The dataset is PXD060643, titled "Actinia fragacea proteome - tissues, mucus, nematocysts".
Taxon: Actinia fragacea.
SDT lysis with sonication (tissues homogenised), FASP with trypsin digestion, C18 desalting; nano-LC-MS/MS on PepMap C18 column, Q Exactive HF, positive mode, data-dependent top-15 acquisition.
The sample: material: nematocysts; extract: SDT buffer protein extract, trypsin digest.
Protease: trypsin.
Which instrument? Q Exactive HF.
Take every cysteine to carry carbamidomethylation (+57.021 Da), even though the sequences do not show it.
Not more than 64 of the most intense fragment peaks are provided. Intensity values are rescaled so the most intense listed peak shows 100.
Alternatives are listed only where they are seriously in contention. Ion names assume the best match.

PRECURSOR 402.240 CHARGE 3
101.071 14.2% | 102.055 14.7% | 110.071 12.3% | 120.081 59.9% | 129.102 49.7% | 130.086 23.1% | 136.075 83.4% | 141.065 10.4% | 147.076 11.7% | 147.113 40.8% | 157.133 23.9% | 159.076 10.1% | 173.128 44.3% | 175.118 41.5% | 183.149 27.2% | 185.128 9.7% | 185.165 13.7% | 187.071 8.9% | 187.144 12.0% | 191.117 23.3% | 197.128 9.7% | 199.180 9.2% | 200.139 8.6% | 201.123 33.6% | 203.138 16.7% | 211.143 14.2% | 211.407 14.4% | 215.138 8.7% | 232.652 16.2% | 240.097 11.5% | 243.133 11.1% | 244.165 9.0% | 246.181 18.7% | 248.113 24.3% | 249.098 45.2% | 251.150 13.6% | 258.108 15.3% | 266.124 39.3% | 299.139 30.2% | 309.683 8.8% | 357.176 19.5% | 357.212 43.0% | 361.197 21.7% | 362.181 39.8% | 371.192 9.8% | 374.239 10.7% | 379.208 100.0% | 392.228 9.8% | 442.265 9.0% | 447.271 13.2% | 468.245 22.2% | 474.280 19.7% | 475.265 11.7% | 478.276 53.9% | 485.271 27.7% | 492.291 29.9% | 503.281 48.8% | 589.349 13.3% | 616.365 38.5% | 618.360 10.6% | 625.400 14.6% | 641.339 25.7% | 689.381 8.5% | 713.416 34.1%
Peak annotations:
a1 101.071
imm. E 102.055
imm. H 110.071
y1-H2O 129.102
y1-NH3 130.086
y1 147.113
internal IP-CO 183.149
internal IP 211.143
internal LE-CO 215.138
internal EQ-H2O 240.097
internal LE 243.133
y2 246.181
b2-H2O 248.113
b2-NH3 249.098
internal HL 251.150
internal EQ 258.108
b2 266.124
internal EQV 357.176
y6^2 357.212
b3-H2O 361.197
b3-NH3 362.181
internal LEQ 371.192
y3 374.239
b3 379.208
internal PLEQ 468.245
b4-H2O 474.280
b4-NH3 475.265
y4-H2O 485.271
b4 492.291
y4 503.281
b5 589.349
y5 616.365
y6 713.416
Leading candidate: QHLIPLEQVK
Reliability: 99%
Also possible: n/a
Molecular formula: C55H93N15O15
Calculated monoisotopic mass: 1203.6976 Da
Share of listed intensity explained: 57%
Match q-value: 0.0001
Observed mass: 1203.698 Da
Residues the ladder does not order: Q1-H2